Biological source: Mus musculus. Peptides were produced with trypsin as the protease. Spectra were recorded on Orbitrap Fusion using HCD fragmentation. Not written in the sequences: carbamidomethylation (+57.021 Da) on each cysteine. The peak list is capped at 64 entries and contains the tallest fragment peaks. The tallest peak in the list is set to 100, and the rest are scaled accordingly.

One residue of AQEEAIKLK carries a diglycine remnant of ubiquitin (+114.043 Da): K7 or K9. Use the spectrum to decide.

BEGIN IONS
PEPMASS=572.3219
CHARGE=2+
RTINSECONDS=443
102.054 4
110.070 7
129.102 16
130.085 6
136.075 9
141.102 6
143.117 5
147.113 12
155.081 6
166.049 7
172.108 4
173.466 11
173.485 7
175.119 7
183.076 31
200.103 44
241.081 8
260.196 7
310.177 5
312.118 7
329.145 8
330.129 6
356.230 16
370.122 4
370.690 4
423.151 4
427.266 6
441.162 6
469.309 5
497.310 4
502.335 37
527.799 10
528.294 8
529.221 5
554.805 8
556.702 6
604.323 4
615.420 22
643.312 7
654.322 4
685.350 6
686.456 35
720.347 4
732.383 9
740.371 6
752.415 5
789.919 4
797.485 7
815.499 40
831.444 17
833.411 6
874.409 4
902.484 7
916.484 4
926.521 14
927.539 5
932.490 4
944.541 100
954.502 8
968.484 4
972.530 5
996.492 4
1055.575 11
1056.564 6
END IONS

The position is K7, as in AQEEAIK[GG]LK. The modification must be on K7, not on K9, to fit y1 at 147.113 and y2 at 260.196.

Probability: 99%
Fragment assignments: 102.05: immonium E; 129.10: y1-H2O; 130.09: y1-NH3; 147.11: y1; 172.11: a2; 183.08: b2-NH3; 200.10: b2; 260.20: y2; 312.12: b3-NH3; 329.15: b3; 330.13: int(EEA); 356.23: int(IK[GG]); 427.27: int(AIK[GG]); 441.16: b4-NH3; 469.31: int(IK[GG]L); 502.34: y3; 527.80: y8-H2O 2+; 528.29: y8-NH3 2+; 529.22: b5; 615.42: y4; 686.46: y5; 797.49: y6-H2O; 815.50: y6; 926.52: y7-H2O; 944.54: y7; 1055.58: y8-NH3